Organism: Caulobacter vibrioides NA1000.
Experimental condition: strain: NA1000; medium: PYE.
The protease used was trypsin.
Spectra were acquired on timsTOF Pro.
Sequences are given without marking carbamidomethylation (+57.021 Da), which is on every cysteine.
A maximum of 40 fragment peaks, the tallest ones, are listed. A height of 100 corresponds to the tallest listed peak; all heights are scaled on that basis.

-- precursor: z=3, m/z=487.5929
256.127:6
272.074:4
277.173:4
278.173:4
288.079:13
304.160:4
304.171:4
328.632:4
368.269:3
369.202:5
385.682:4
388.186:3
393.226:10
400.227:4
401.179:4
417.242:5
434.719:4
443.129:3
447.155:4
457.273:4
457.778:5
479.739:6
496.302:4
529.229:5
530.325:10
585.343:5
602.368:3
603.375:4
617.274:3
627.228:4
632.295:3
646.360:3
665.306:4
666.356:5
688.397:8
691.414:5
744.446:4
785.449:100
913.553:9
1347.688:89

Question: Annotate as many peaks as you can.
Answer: 304.160 (y(2) +ER) | 417.242 (y(3) +L) | 530.325 (y(4) +L) | 688.397 (y(6) +SA) | 785.449 (y(7) +P) | 393.226 (y(7)²⁺) | 913.553 (y(8) +K) | 457.273 (y(8)²⁺) | 1347.688 (y(12)) | 256.127 (internal PSA) | 288.079 (internal GDD)

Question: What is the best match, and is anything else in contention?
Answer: {"LGDDFKPSALLER": "almost certain, 99%"}